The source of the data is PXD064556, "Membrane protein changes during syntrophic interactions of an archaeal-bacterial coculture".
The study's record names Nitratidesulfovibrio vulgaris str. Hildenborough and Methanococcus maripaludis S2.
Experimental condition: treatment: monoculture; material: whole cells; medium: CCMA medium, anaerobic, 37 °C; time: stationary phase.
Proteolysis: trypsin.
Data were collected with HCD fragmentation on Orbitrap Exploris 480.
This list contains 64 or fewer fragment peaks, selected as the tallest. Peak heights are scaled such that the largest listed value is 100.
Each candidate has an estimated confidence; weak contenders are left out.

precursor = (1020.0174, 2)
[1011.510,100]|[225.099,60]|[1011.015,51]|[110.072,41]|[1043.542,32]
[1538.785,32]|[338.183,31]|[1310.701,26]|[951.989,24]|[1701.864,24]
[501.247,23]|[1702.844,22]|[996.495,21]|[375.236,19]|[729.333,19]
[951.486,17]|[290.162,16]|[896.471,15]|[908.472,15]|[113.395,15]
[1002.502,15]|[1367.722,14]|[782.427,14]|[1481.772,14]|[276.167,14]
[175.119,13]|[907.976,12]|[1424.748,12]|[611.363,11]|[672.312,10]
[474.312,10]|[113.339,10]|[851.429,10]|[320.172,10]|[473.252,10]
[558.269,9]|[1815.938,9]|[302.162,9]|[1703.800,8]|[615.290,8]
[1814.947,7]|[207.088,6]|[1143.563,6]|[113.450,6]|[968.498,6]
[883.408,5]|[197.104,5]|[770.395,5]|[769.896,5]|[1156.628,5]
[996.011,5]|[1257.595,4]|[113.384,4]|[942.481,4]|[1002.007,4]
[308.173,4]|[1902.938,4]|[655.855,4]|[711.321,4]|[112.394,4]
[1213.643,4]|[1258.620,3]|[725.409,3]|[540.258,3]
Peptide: HSIYGGGGPGIFNGNHVVTR
Match confidence: 99%
Mods: none
Molecular formula: C90H135N29O26
Theoretical neutral mass: 2038.0133 Da
Error: +3.4 ppm
Backbone bonds with an ion: 18 of 19
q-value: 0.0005
Protein: Methyl-coenzyme M reductase subunit beta (mcrB, Q6LWZ9)
Observed mass: 2038.020 Da
Order not fixed by the main ion series: H16-V17
Explained peaks:
  1011.510 p-NH3^2
  225.099 b2
  1011.015 p-H2O^2
  110.072 immonium H
  1043.542 y9
  1538.785 y16
  338.183 b3
  1310.701 y12
  951.989 y19^2 M+1
  1701.864 y17
  501.247 b4
  996.495 b11
  375.236 y3
  729.333 b8
  951.486 y19^2
  896.471 y8
  908.472 y18^2 M+1
  1367.722 y13
  782.427 y7
  1481.772 y15
  276.167 y2
  175.119 y1
  907.976 y18^2
  1424.748 y14
  611.363 y5
  672.312 b7
  851.429 y17^2
  320.172 b3-H2O
  473.252 a4
  558.269 b5
  1815.938 y18 M+1
  615.290 b6
  1814.947 y18
  207.088 b2-H2O
  1143.563 b12
  968.498 a11
  883.408 b10
  197.104 a2
  770.395 y16^2 M+1
  769.896 y16^2
  1156.628 y10
  1257.595 b13
  942.481 y19-H2O^2
  655.855 y12^2
  711.321 b8-H2O
  1213.643 y11
  725.409 y6
  540.258 b5-H2O